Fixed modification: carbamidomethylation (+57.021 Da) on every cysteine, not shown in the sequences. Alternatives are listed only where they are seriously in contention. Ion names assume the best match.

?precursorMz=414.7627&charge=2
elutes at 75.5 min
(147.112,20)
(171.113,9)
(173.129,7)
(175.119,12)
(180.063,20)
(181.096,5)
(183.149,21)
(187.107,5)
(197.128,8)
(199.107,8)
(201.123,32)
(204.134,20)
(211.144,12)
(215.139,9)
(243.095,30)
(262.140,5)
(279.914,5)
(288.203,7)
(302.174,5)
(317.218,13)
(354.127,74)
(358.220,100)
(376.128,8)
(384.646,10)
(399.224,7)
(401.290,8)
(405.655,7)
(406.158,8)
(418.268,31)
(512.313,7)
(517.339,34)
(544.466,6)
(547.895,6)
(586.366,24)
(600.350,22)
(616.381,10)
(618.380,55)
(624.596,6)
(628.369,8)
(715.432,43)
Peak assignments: y7++ (358.220) | y6 (618.380) | y7 (715.432) | y5 (517.339) | y4-NH3++ (201.123) | y4 (418.268) | a2 (183.149) | y2 (204.134) | y1 (147.112) | y3 (317.218) | b2 (211.144) | internal TL (215.139) | internal LG (171.113) | internal PT (199.107) | internal TL-H2O (197.128) | internal PTVT (399.224) | b5 (512.313) | internal PT-H2O (181.096) | y2-NH3 (187.107)
Putative peptide: LPTVTLGK [99%]
Modified residues: none; Elemental formula: C38H69N9O11; Calculated mass: 827.5117 Da; Mass error: -1.0 ppm; Matched intensity: 60%; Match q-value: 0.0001; From protein: Cytochrome c biogenesis (Thioredoxin) related protein (resA, Q6ML15); Species: Bdellovibrio bacteriovorus; Order taken from the database: none

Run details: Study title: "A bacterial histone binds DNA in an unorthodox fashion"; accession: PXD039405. Experimental condition: organism: Bdellovibrio bacteriovorus; material: cells; extract: whole cell extract; method: Q Exactive, HCD, 120 min gradient. Protease used: trypsin. The method of fragmentation was HCD.